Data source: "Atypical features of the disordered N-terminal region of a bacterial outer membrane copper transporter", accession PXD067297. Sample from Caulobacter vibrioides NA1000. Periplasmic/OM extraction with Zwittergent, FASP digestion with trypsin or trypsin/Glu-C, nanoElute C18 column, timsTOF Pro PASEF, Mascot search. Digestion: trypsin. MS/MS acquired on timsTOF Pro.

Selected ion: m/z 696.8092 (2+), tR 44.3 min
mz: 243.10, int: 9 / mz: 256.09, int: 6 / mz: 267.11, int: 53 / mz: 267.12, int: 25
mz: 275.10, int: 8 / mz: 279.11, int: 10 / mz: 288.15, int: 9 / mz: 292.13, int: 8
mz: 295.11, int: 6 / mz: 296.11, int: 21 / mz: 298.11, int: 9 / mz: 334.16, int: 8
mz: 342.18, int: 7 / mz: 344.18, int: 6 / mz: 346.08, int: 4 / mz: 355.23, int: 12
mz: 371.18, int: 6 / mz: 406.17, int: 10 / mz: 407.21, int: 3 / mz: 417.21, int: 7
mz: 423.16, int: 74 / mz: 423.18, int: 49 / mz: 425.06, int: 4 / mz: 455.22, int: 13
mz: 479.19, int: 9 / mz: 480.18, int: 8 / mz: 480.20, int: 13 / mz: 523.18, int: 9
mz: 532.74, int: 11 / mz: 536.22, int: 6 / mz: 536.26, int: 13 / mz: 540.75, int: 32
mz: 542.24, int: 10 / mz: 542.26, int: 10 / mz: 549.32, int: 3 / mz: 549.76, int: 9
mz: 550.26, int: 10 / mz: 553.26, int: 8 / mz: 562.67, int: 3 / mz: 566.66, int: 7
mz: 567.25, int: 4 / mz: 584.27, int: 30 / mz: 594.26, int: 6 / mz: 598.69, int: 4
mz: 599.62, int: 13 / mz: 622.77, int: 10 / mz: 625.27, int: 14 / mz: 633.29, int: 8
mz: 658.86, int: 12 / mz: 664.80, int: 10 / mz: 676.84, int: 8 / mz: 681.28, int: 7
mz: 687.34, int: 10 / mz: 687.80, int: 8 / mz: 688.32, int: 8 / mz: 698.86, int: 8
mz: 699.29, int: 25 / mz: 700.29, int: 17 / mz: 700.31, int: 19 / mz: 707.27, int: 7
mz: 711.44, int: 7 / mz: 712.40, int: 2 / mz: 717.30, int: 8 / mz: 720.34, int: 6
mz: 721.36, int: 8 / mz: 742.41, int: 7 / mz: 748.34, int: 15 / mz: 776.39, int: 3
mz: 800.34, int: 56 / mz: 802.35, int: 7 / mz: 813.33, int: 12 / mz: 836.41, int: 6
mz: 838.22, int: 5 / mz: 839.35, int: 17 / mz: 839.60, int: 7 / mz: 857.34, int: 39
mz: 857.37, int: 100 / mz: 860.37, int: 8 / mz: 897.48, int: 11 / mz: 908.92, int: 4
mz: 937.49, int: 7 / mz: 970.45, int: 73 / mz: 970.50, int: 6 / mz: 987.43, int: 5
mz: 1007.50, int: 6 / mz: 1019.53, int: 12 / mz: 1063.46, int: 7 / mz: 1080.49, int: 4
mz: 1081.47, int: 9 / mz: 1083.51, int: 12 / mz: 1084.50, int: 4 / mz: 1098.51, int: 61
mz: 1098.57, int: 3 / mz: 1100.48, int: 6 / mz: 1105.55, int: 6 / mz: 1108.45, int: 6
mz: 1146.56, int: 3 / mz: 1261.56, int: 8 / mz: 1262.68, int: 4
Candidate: MYQLGTDMFMR
Confidence: firm
Formula: C60H93N15O17S3 | Intensity explained: 46% | Bonds covered: 7 of 10 | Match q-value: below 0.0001 | Protein match: TonB-dependent receptor (CCNA_03249, A0A0H3CBW4) | Stretches of unproven order: M8-R11
Fragment matches: 267.11 a2, 288.15 y2-H2O, 292.13 internal YQ, 295.11 b2, 423.16 b3, 536.26 b4, 540.75 y9-H2O²⁺, 549.76 y9²⁺, 584.27 y4, 622.77 y10-NH3²⁺, 681.28 y5-H2O, 687.80 p-H2O²⁺, 699.29 y5, 800.34 y6, 839.35 y7-H2O, 857.37 y7, 970.45 y8, 1080.49 y9-H2O, 1081.47 y9-NH3, 1098.51 y9, 1261.56 y10